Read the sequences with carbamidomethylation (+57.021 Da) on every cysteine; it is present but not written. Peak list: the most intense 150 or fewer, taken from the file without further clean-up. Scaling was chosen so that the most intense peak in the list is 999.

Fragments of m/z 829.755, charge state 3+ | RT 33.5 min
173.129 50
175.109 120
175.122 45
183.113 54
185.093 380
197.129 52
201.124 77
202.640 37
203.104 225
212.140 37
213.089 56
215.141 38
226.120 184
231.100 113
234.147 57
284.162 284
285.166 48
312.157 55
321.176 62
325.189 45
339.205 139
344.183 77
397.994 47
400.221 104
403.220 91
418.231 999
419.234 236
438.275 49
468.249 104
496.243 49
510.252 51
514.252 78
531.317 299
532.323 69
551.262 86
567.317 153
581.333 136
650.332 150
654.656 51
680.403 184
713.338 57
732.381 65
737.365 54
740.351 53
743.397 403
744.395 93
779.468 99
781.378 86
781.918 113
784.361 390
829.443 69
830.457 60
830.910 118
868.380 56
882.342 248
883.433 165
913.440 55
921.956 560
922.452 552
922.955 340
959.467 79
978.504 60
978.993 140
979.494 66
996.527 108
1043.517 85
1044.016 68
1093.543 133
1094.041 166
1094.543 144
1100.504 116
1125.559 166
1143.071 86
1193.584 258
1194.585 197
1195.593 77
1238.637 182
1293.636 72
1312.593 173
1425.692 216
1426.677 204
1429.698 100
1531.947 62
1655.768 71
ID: TTVTELPQTSHVSFSEPDIPSSK
Conf.: very strong
Lower-ranked matches: nothing close
PTMs: none
Elemental formula: C108H171N27O40
Monoisotopic mass: 2486.2177 Da
Cleavages seen: 13 of 22
Residues whose order the peaks leave open: P7-S10, H11-V12, S13-F14, S15-E16, P17-D18, S22-K23
What each peak is:
y2 +SK	234.147
y3 +S	321.176
y4 +P	418.231
y5 +I	531.317
y7 +PD	743.397
y9 +SE	959.467
y11 +SF	1193.584
y13 +HV	1429.698
y17^2	921.956
y18^2 +L	978.504
y20^2 +TE	1093.543
y21^2 +V	1143.071
b2 +TT	203.104
b4 +VT	403.220
y4-18	400.221
y17-17^2	913.440
b2-18	185.093
b3-18	284.162
b5-18	514.252
a2	175.109
TV-28 internal	173.129
TV-18 internal	183.113
TV internal	201.124
PD internal	213.089
PQ internal	226.120
TE internal	231.100
LPQ internal	339.205
TEL internal	344.183
ELPQ internal	468.249
PQTSH internal	551.262
PQTSHV internal	650.332
b3-18+i	285.166
y4+i	419.234
y5+i	532.323
y7+i	744.395
y17^2+i	922.452
y17^2+2i	922.955
y20^2+i	1094.041
y20^2+2i	1094.543
y11+i	1194.585
y11+2i	1195.593

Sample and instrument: Proteins were digested with trypsin. The experiment used Q Exactive as its mass spectrometer.